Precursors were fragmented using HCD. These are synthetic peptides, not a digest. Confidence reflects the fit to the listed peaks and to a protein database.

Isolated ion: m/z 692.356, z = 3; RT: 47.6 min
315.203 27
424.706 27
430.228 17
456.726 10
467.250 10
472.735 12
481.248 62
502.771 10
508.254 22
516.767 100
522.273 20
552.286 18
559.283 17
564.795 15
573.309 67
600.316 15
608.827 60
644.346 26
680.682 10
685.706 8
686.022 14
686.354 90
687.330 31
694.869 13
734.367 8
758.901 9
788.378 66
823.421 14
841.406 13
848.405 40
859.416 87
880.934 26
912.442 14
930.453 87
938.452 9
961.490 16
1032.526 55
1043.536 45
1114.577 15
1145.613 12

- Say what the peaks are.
  315.203 y3+, 430.228 y4+, 687.330 y6+, 788.378 y7+, 859.416 y8+, 930.453 y9+, 1043.536 y10+, 522.273 y10++, 1114.577 y11+, 734.367 b6+, 848.405 b7+, 424.706 b7++, 961.490 b8+, 481.248 b8++, 1032.526 b9+, 516.767 b9++, 1145.613 b10+, 573.309 b10++, 608.827 b11++, 644.346 b12++, 694.869 b13++, 758.901 b14++, 823.421 b15++, 880.934 b16++, 841.406 y8-H2O+, 912.442 y9-H2O+, 456.726 y9-H2O++, 472.735 b8-NH3++, 508.254 b9-NH3++, 564.795 b10-NH3++, 600.316 b11-NH3++, 686.354 parent-H2O+++

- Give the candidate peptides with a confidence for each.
  PRFDFANLALAATQEDPAK
P(correct): 99%

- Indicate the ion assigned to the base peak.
  It is b9++ at m/z 516.767: the first 9 residues (PRFDFANLA), charge 2+.

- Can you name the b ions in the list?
  b6, b7, b8, b9, b10, b11, b12, b13, b14, b15 and b16.